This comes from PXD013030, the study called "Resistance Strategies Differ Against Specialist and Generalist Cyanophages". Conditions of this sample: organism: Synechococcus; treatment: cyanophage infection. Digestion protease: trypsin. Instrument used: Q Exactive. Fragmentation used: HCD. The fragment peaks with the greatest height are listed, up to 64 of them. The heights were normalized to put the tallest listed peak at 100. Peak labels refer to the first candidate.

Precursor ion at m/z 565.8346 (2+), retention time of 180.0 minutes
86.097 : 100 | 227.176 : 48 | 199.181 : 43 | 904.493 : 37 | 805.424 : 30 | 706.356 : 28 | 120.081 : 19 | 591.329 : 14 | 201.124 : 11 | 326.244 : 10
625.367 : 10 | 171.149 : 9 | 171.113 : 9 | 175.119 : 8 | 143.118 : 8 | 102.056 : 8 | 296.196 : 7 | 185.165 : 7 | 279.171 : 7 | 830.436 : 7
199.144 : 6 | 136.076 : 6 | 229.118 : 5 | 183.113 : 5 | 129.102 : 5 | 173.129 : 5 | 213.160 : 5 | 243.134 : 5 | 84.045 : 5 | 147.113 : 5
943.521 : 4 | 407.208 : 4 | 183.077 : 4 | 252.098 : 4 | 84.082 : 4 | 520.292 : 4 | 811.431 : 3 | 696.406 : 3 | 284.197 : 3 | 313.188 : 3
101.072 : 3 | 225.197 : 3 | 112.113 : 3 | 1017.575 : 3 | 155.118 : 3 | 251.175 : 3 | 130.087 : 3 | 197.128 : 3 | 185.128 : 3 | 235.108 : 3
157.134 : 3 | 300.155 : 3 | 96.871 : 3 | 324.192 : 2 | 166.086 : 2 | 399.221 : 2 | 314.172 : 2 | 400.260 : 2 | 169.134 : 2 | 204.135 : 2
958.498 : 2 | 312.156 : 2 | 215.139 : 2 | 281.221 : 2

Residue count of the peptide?
A total of 10 residues.

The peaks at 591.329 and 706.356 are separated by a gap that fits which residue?
The gap is 115.027, which matches aspartate (D), residue mass 115.027.

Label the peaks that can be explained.
  86.097 imm(L/I)
  157.134 AL-CO internal
  171.149 VV-CO internal
  175.119 y1
  185.128 AL internal
  185.165 LV-CO internal
  197.128 LT-H2O internal
  199.144 VV internal
  199.181 a2
  213.160 LV internal
  215.139 LT internal
  227.176 b2
  300.155 DAL internal
  314.172 VVD internal
  326.244 b3
  399.221 VDAL internal
  407.208 y3
  520.292 y4
  591.329 y5
  706.356 y6
  805.424 y7
  904.493 y8
  1017.575 y9

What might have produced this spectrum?
LLVVDALTMR
Certainty: 0.99
Another precursor seems to contribute: EVLVGIEFDAPQGPVK, charge 3, m/z 566.64; its peaks: y1 147.113, b2 229.118, y6 625.367, y7 696.406, y8 811.431, y9 958.498